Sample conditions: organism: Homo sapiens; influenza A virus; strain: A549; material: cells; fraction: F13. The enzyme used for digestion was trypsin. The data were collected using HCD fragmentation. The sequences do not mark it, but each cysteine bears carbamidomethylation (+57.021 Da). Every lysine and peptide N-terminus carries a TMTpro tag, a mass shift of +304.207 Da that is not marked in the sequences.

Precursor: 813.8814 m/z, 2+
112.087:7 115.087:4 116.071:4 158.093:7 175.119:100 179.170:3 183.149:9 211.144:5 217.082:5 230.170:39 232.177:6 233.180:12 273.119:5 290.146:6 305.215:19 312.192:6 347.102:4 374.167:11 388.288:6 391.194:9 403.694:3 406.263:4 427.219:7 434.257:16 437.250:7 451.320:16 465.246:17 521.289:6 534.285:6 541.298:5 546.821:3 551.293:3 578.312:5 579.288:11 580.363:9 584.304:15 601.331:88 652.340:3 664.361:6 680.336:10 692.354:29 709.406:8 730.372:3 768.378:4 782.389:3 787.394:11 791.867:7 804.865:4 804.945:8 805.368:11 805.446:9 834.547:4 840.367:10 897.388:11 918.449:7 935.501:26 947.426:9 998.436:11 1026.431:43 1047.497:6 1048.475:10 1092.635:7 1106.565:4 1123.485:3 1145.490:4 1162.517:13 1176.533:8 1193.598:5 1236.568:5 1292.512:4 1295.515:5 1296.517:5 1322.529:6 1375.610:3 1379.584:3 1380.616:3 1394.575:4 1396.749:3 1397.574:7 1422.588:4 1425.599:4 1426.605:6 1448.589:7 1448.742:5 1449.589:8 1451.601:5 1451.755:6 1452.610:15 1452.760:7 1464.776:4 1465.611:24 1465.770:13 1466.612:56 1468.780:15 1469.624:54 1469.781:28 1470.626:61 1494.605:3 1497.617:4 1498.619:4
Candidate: CNTCGEPITDR (high)
PTMs: only the fixed ones; Elemental formula: C58[13C]7H108N18[15N]2O24S2; Calculated mass: 1625.7462 Da; Explained intensity: 41%; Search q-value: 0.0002; From protein: Zyxin (ZYX, Q15942); Residues whose order the peaks leave open: none
Identified fragments: imm(R-NH3) (112.087), y1-NH3 (158.093), y1 (175.119), y2-NH3 (273.119), y2 (290.146), cleaved tag (305.215), int(PIT) (312.192), int(CGE) (347.102), y3-NH3 (374.167), y3 (391.194), int(PITD) (427.219), a1 (437.250), b1 (465.246), a2 (551.293), b2 (579.288), y5-NH3 (584.304), y5 (601.331), a3 (652.340), b3 (680.336), y6 (730.372), y7 (787.394), precursor-NH3++ (805.368), b4 (840.367), b5 (897.388), y8 (947.426), a6 (998.436), b6 (1026.431), y9 (1048.475), b7 (1123.485), y10-NH3 (1145.490), y10 (1162.517), b8 (1236.568)